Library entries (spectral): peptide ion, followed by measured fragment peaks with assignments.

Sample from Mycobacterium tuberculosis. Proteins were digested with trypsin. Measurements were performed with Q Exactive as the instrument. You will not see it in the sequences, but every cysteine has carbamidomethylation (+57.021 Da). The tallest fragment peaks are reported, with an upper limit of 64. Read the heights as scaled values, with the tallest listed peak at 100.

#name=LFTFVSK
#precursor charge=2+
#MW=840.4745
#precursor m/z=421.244
m/z,rel. int.,assignment
104.6656,4,
120.0817,100,Imm-F
122.1435,4,
129.1029,22,y1-H2O+
130.0861,12,y1-NH3+
141.1030,17,
143.1181,8,
147.1130,24,y1+
169.0981,17,internal-VS-H2O
171.1130,8,
175.1182,13,
187.1076,6,internal-VS
213.4213,17,
213.4448,20,
216.1348,8,y2-H2O+
219.1509,7,
221.1297,28,internal-FT-CO
231.1130,5,internal-FT-H2O
233.1635,49,a2+
234.1453,40,y2+
245.9637,4,
249.1246,32,internal-FT
261.1613,8,b2+
333.2151,25,y3+
357.2515,5,
378.1797,13,
472.2886,6,
480.2781,15,y4+
575.3312,8,
581.3338,38,y5+
582.3278,8,
674.3970,6,
710.3908,7,y6-H2O+
728.3900,14,y6+
745.4405,8,
810.4048,5,
$$$$
Chance of being right: 0.99

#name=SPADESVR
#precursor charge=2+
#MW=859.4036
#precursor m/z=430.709
m/z,rel. int.,assignment
141.1012,11,
142.7476,4,
147.1133,9,
149.0459,5,
157.0980,24,a2+
157.1338,7,
158.0918,7,y1-NH3+
160.0279,4,
167.0560,6,
169.0981,7,
173.0912,100,
173.1277,5,
175.1181,43,y1+
185.0909,10,b2+
187.1434,4,
204.1360,5,
210.9494,6,
214.7295,11,
214.7565,15,
216.0974,5,
240.1350,6,
244.1640,5,
359.0272,10,
360.0295,28,
361.2209,5,y3+
490.2635,19,y4+
496.5570,5,
574.2960,4,
602.3677,6,
605.2835,20,y5+
675.3386,5,
676.3223,35,y6+
$$$$
Chance of being right: 0.99